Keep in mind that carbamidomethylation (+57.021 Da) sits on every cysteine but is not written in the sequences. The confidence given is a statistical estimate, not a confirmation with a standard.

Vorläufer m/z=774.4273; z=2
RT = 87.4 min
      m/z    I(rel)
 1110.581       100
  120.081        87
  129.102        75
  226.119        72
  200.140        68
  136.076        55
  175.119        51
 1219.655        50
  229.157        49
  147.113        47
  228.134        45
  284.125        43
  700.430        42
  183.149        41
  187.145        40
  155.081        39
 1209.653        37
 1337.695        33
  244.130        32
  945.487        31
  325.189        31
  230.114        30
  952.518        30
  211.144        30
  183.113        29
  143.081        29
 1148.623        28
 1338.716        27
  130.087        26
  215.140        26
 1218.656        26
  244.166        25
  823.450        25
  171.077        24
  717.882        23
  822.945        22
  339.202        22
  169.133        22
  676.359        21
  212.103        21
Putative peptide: LPGAVGTYLALTSER
Certainty: 0.99
Modifications: none; Intensity explained: 38%; Bond coverage: 7 of 14; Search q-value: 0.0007; Observed mass: 1546.840 Da; Order not shown by the fragments: G3-A4, G6-T7, Y8-L9, A10-E14
Fragment matches:
m/z 136.08: immonium Y
m/z 175.12: y1
m/z 183.15: a2
m/z 211.14: b2
m/z 226.12: int. PGA
m/z 228.13: int. GAV
m/z 325.19: int. PGAV
m/z 339.20: b4
m/z 676.36: y6
m/z 717.88: y14^2
m/z 952.52: y8
m/z 1110.58: y10
m/z 1209.65: y11
m/z 1337.70: y13

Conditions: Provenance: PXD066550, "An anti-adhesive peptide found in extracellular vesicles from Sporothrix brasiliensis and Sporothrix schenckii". Taxon: Sporothrix sp. Proteins were subjected to digestion with trypsin. Spectra from Orbitrap Exploris 480, fragmentation method HCD.